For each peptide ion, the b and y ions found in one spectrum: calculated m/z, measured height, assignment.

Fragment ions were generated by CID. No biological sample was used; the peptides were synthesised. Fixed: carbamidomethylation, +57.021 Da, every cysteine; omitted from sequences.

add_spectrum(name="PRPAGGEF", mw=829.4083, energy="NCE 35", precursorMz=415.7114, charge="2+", mz=[166.086,254.161,268.651,295.129,333.172,352.150,367.185,409.172,422.251,479.272,480.209,536.294,577.262,665.337,733.363], relInt=[490,569,50,20,829,20,10,60,60,80,20,150,460,999,20], ann=["y1","b2","b6++","y2","b7++","y3","y7++","y4","b4","b5","y5","b6","y6","b7","y7"])

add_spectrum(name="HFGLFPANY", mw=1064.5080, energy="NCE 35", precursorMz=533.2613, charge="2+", mz=[182.081,296.124,350.184,367.161,385.703,442.724,455.240,464.214,602.309,611.282,699.361,770.398,884.441], relInt=[110,140,20,10,30,230,90,819,999,80,20,260,300], ann=["y1","y2","b6++","y3","b7++","b8++","b4","y4","b5","y5","b6","b7","b8"])

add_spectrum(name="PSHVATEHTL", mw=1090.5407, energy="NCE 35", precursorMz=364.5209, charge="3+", mz=[132.102,185.092,211.113,233.150,246.632,250.129,297.156,300.653,322.151,336.172,370.208,385.706,421.219,430.206,480.730,492.257,497.751,499.251,600.299,671.336,722.347], relInt=[56,28,253,718,999,28,98,84,464,127,28,56,380,436,436,70,197,98,746,183,28], ann=["y1","b2","b4++","y2","b5++","y4++","b6++","y5++","b3","y6++","y3","y7++","b4","b8++","b9++","b5","y9++","y4","y5","y6","b7"])

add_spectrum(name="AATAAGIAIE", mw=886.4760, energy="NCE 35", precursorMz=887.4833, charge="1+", mz=[386.203,443.225,445.266,502.287,556.309,573.324,627.346,644.361,740.430,745.409,816.446], relInt=[10,30,10,30,280,50,589,30,999,40,10], ann=["b5","b6","y4","y5","b7","y6","b8","y7","b9","y8","y9"])

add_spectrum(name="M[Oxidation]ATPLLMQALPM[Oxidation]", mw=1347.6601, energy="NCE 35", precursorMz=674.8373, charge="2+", mz=[219.080,263.106,320.127,376.190,417.180,447.227,530.264,575.286,643.348,706.326,774.389,819.410,902.447,973.485,1029.547,1086.569,1183.621], relInt=[40,599,60,70,20,40,100,490,330,280,509,80,70,110,200,999,40], ann=["b2","y2","b3","y3","b4","y4","b5","y5","b6","y6","b7","y7","b8","b9","y9","b10","b11"])

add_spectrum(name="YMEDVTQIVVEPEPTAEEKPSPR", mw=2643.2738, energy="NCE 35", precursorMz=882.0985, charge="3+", mz=[295.111,357.201,359.204,421.722,424.154,456.257,457.241,539.181,556.291,584.352,638.249,669.338,713.394,733.860,739.297,783.394,832.928,842.437,867.355,889.470,913.474,953.499,980.439,1004.023,1014.521,1053.557,1079.508,1095.020,1111.071,1111.574,1143.546,1175.592,1178.576,1235.588,1240.617,1241.113,1307.619,1337.670,1404.672,1466.712,1533.714], relInt=[20,20,10,20,40,50,30,60,110,40,120,559,50,200,70,549,999,80,200,60,30,180,200,649,40,130,140,50,180,260,20,500,120,30,50,50,80,70,10,10,10], ann=["b2","y6++","y3","y7++","b3","y4","y8++","b4","y10++","y5","b5","y12++","y6","y13++","b6","y14++","y15++","y7","b7","y16++","y8","y17++","b8","y18++","y9","y19++","b9","b19++","y20++","y10","b20++","y21++","b10","b22++","y11","y22++","b11","y12","b12","y13","b13"])